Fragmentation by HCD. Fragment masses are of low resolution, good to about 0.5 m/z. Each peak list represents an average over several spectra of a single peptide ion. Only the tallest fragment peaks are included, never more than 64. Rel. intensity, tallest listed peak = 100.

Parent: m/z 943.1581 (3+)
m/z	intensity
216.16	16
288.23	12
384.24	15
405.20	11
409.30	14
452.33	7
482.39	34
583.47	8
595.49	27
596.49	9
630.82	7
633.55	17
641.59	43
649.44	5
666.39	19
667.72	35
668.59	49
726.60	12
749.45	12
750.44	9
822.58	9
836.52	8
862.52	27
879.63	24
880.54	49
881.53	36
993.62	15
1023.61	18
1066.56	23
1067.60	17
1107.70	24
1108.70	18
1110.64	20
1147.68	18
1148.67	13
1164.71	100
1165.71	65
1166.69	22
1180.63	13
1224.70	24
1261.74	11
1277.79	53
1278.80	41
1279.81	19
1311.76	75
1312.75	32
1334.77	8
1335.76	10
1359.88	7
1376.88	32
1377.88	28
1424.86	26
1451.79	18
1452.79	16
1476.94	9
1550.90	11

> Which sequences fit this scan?
#1 DINHGETIWNTAVVIGNNGNIIGIHR - very high

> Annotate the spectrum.
b7²⁺ 384.24
a4 452.33
y4 482.39
y5 595.49
y5 13C 596.49
b11²⁺ 641.59
b6-NH3 649.44
b6 666.39
b13²⁺ 726.60
b7-H2O 749.45
y7 822.58
b8-H2O 862.52
y8 879.63
b8 880.54
y9 993.62
b9 1066.56
b9 13C 1067.60
y10 1107.70
y10 13C 1108.70
y11-NH3 1147.68
y11-NH3 13C 1148.67
y11 1164.71
y11 13C 1165.71
b10 1180.63
y12 1277.79
y12 13C 1278.80
b12-H2O 1334.77
b12-NH3 1335.76
y13-NH3 1359.88
y13 1376.88
y13 13C 1377.88
b13 1451.79
b13 13C 1452.79
b14 1550.90

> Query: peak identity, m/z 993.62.
m/z 993.62, ion y9, the last 9 residues (NGNIIGIHR), charge 1+.

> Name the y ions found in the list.
y4, y5, y7, y8, y9, y10, y11, y12 and y13.

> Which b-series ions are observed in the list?
b6, b7, b8, b9, b10, b11, b13 and b14.